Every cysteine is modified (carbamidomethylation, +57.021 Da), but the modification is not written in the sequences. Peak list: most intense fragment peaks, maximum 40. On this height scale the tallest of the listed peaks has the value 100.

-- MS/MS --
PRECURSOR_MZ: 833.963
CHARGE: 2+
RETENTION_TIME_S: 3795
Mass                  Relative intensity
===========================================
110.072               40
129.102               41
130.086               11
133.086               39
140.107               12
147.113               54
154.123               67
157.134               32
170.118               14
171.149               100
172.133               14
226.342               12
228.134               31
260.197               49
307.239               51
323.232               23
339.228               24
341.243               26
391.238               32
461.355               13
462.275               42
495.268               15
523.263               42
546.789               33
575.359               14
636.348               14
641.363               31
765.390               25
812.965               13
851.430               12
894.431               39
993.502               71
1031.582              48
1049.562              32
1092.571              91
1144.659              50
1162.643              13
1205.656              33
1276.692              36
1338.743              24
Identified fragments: 147.11 y1 +K, 260.20 y2 +L, 391.24 y3 +M, 462.28 y4 +A, 575.36 y5 +L, 1031.58 y9, 1144.66 y10 +L, 641.36 y11++ +H, 1338.74 y12 +G, 228.13 b2 +(carb)-AL, 523.26 b5 +TGH, 636.35 b6 +L, 765.39 b7 +E, 894.43 b8 +E, 993.50 b9 +V, 1092.57 b10 +V, 546.79 b10++, 1205.66 b11 +L, 1276.69 b12 +A, 129.10 y1-H2O, 130.09 y1-NH3, 495.27 a5, 110.07 imm. H
Plausible peptides:
* (carb)-ALTGHLEEVVLAMLK (70%)
Neutral mass: 1665.911 Da

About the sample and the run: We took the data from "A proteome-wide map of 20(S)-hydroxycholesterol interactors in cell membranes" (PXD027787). Taxonomy: Mus musculus. Conditions of this sample: strain: NIH3T3; material: cell lysate; extract: biotinylated 20(S)-hydroxycholesterol probe pulldown. Cleavage enzyme: trypsin. How were the ions fragmented? By HCD.